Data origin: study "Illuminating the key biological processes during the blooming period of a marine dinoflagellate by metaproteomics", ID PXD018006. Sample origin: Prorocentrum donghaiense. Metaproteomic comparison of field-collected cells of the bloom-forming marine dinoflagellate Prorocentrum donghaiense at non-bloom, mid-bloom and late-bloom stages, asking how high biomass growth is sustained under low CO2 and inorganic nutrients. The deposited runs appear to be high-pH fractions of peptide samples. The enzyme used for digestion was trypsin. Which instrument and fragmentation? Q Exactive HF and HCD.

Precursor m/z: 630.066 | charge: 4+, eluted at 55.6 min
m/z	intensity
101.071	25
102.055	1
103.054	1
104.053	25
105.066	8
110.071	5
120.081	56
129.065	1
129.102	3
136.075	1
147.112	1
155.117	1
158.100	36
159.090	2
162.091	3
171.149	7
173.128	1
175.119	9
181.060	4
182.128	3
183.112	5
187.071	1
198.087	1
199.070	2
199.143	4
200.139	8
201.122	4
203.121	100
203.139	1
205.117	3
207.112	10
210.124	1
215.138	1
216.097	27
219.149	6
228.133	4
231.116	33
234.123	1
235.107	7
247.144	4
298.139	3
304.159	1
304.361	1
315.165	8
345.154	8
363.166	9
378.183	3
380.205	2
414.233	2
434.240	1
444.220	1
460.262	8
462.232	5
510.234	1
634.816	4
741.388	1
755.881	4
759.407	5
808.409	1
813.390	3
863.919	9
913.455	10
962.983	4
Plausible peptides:
  MVFSQVVTDLEHLGSDLADRER (0.99)
Elemental formula: C107H173N31O37S
Explained intensity: 83%
Bonds covered: 12 of 21
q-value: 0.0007
Source protein: VWFA domain-containing protein (PCOR1329_LOCUS14243, A0ABN9QX01)
Neutral mass: 2516.235 Da
Assignments:
a(2)+: 203.121
F immonium: 120.081
b(2)+: 231.116
int SQ: 216.097
M immonium: 104.053
Q immonium: 101.071
int FS-CO: 207.112
y(16)++: 913.455
int FSQ: 363.166
y(15)++: 863.919
y(1)+: 175.119
int FSQ-H2O: 345.154
int SQV: 315.165
y(3)+: 460.262
int QV-CO: 200.139
int FS: 235.107
int VV-CO: 171.149
int VF-CO: 219.149
int VFSQ: 462.232
int VT-H2O: 183.112
H immonium: 110.071
y(6)+: 759.407
int QV: 228.133
y(13)++: 755.881
int VF: 247.144
y(11)++: 634.816
int VT: 201.122
y(17)++: 962.983
int VV: 199.143
y(14)++: 813.390
b(3)+: 378.183
y(6)++: 380.205
int SQVV: 414.233
y(2)+: 304.159
int VT-CO: 173.128
int SQ-H2O: 198.087
int AD: 187.071
E immonium: 102.055
y(6)-H2O+: 741.388